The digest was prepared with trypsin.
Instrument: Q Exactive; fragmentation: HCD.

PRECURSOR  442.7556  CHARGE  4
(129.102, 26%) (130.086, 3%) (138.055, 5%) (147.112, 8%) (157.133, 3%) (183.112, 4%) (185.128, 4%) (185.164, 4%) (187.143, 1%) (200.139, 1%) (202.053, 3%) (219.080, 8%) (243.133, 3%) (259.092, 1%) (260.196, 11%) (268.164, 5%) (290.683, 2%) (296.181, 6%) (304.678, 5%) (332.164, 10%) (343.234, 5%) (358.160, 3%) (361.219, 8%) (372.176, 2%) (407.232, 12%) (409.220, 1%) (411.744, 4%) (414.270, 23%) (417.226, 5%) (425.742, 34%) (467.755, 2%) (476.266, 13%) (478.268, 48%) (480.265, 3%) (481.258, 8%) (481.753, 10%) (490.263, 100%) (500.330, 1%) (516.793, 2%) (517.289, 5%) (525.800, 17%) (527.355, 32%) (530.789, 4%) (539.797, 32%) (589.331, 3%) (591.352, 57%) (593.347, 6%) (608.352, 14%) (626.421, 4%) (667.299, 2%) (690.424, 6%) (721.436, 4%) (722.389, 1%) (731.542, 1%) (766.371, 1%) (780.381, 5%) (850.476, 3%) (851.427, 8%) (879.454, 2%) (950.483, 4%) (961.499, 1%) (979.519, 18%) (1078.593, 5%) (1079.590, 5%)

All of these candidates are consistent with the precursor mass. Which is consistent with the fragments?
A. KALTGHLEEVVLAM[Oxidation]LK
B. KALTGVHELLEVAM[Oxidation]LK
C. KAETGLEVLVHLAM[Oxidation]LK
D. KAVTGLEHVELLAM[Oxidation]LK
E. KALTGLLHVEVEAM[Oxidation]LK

Candidate A, KALTGHLEEVVLAM[Oxidation]LK.

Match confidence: firm
Peak labels: 129.102 (y1-18) | 130.086 (y1-17) | 147.112 (y1) | 157.133 (internal AL-28) | 183.112 (b2-17) | 185.128 (internal AL) | 200.139 (b2) | 219.080 (internal AM[Oxidation]) | 243.133 (internal LE) | 259.092 (internal EE) | 260.196 (y2) | 296.181 (y5^2+) | 304.678 (b6^2+) | 332.164 (internal LAM[Oxidation]) | 343.234 (y3-64) | 358.160 (internal EEV) | 361.219 (b7^2+) | 372.176 (internal LEE) | 407.232 (y3) | 409.220 (internal LTGH) | 414.270 (b4) | 417.226 (b8-17^2+) | 425.742 (b8^2+) | 478.268 (y4) | 481.258 (b9-18^2+) | 481.753 (b9-17^2+) | 490.263 (b9^2+) | 527.355 (y5-64) | 530.789 (b10-18^2+) | 539.797 (b10^2+) | 589.331 (b11^2+) | 591.352 (y5) | 608.352 (b6) | 626.421 (y6-64) | 690.424 (y6) | 721.436 (b7) | 850.476 (b8) | 961.499 (b9-18) | 979.519 (b9) | 1078.593 (b10) | 1079.590 (b10 M+1)